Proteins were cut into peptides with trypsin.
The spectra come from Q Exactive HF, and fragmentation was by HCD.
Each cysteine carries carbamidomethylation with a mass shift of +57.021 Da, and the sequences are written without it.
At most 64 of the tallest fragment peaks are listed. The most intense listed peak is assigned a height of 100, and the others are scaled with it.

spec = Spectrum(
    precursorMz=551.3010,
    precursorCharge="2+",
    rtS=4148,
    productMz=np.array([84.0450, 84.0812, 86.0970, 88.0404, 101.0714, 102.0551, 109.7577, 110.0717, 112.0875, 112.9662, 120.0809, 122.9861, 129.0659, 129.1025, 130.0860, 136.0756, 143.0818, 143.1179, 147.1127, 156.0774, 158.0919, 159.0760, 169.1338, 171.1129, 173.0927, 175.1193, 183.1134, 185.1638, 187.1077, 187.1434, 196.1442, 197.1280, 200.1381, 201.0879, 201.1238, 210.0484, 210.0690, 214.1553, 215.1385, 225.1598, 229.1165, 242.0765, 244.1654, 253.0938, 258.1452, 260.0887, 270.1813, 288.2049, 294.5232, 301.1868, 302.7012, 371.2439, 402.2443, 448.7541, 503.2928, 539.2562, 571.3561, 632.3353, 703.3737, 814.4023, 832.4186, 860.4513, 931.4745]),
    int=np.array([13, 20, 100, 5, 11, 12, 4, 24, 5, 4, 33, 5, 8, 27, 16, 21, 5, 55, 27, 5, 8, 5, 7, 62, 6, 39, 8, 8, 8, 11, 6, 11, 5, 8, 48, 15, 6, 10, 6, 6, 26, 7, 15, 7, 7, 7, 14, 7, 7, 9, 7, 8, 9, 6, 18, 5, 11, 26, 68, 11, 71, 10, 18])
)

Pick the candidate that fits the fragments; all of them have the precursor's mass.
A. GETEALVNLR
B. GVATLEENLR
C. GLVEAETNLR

Answer: C (GLVEAETNLR). Matched b and y fragment ions: 4 for A, 4 for B and 11 for C.

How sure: very strong
What each peak is: 84.0450 = immonium E-H2O, 86.0970 = immonium L/I, 102.0551 = immonium E, 112.0875 = immonium R-NH3, 143.1179 = a2, 158.0919 = y1-NH3, 171.1129 = b2, 173.0927 = int EA-CO, 175.1193 = y1, 201.0879 = int EA, 201.1238 = int VE-CO, 229.1165 = int VE, 270.1813 = b3, 288.2049 = y2, 402.2443 = y3, 503.2928 = y4, 632.3353 = y5, 703.3737 = y6, 814.4023 = b8, 832.4186 = y7, 931.4745 = y8